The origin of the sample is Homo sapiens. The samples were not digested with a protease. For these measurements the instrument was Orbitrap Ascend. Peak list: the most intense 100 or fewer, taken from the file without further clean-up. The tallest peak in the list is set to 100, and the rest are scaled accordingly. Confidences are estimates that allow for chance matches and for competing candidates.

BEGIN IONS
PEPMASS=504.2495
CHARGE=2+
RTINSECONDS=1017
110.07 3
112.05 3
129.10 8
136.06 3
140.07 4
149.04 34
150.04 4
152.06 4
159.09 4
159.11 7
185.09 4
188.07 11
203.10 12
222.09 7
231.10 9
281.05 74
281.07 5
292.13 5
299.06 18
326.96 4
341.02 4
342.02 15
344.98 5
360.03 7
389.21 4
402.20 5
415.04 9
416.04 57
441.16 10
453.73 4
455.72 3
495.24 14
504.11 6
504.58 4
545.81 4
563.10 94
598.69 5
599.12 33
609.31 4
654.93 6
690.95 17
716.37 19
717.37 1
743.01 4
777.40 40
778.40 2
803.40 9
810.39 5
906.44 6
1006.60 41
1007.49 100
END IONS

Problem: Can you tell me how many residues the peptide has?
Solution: 9 residues long.

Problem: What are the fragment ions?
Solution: 1007.49 (precursor), 777.40 (y7), 716.37 (b7), 495.24 (precursor-H2O 2+), 203.10 (a2), 231.10 (b2), 803.40 (b8), 906.44 (y8), 402.20 (b8 2+), 292.13 (y2), 159.09 (Imm-W), 389.21 (y7 2+), 453.73 (y8 2+), 778.40 (y7 isotope), 717.37 (b7 isotope)

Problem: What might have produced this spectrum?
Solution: TESGRGKSW
Match probability: 95%
Close rivals: none found

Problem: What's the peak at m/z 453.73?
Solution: Ion: y8 2+. m/z: 453.73. Corresponds to the last 8 residues (ESGRGKSW), charge 2+.